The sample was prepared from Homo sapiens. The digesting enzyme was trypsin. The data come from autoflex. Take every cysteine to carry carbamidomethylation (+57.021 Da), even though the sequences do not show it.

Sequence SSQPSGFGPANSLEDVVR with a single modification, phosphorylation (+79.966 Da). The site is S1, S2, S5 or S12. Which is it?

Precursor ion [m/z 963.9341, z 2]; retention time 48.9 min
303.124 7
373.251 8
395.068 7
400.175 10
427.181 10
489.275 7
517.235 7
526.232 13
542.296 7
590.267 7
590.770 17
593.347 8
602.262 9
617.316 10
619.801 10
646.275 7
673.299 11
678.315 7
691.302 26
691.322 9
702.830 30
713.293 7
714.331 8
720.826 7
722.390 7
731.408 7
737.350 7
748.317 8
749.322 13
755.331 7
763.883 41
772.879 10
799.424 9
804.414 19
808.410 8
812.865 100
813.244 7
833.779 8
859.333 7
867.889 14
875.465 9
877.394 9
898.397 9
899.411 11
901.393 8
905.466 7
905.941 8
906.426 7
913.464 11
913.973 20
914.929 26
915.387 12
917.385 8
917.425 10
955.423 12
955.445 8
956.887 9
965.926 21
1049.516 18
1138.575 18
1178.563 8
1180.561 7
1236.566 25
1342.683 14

The site is S12: SSQPSGFGPANS(ph)LEDVVR. When tested against b7 at 691.302, b8 at 748.317 and y11 at 1236.566, the placement at S12 holds and the placement at S5 does not. The fragment evidence, b7 at 691.302, y15++ at 812.865 and y11 at 1236.566, agrees with S12 but not with S2. There is a fit between b7 at 691.302, y15++ at 812.865 and y11 at 1236.566 and S12, and none between b7 at 691.302, y15++ at 812.865 and y11 at 1236.566 and S1.

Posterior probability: 99%
Peak identities:
303.124	b3
373.251	y3
400.175	b4
526.232	b6-H2O
590.267	y10++
617.316	y5
673.299	b7-H2O
691.302	b7
720.826	y13++
748.317	b8
755.331	y14-H2O++
763.883	y15-H3PO4++
799.424	y7-H3PO4
812.865	y15++
867.889	y16-H2O++
898.397	b10-H2O
913.464	y8-H3PO4
914.929	parent-H3PO4++
955.423	parent-NH3++
1138.575	y11-H3PO4
1236.566	y11
1342.683	y13-H3PO4